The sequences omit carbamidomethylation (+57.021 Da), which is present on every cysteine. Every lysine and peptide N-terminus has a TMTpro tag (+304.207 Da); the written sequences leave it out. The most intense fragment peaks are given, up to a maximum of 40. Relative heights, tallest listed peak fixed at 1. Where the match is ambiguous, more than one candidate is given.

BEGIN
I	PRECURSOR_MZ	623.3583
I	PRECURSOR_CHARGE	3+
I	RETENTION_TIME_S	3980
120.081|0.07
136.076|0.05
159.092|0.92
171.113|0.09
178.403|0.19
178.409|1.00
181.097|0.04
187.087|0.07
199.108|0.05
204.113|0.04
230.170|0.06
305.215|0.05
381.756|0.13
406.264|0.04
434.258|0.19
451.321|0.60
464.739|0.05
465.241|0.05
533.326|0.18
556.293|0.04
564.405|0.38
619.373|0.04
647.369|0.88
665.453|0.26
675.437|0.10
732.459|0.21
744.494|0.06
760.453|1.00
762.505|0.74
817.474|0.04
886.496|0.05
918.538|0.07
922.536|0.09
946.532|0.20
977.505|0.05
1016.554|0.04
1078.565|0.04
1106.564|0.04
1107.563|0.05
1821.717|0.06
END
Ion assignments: b4 760.453; W immonium 159.092; b3 647.369; y4 762.505; y1 451.321; y2 564.405; y3 665.453; a4 732.459; b5 946.532; b1 434.258; b2 533.326; y4(2+) 381.756; y5 922.536; PT-CO internal 171.113; a5 918.538; y4-H2O 744.494; b6 iso1 1107.563; PT internal 199.108; intact tag 305.215; b6 1106.564; PT-H2O internal 181.097; a1 406.264; a6 1078.565; a3 619.373
Leading candidate: EVNLWCPTLK, probability 0.99
Modified residues: only the fixed ones; Precursor error: +0.4 ppm; Explained intensity: 76%; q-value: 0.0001; Protein match: SWI/SNF-related matrix-associated actin-dependent regulator of chromatin subfamily A containing DEAD/H box 1 (SMARCAD1, Q9H4L7); Residues: 563-572; Protein's organism: Homo sapiens; Neutral mass: 1867.053 Da

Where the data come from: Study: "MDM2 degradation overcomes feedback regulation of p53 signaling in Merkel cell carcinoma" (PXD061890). The biological source of the sample is Homo sapiens. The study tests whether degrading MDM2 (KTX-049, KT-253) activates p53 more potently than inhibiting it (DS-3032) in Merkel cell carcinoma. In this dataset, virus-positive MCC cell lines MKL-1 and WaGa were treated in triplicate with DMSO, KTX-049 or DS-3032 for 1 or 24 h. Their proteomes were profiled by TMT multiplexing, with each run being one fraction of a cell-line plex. Proteins were digested with trypsin. The peptide ions were fragmented by HCD; the mass spectrometer was Orbitrap Fusion Lumos.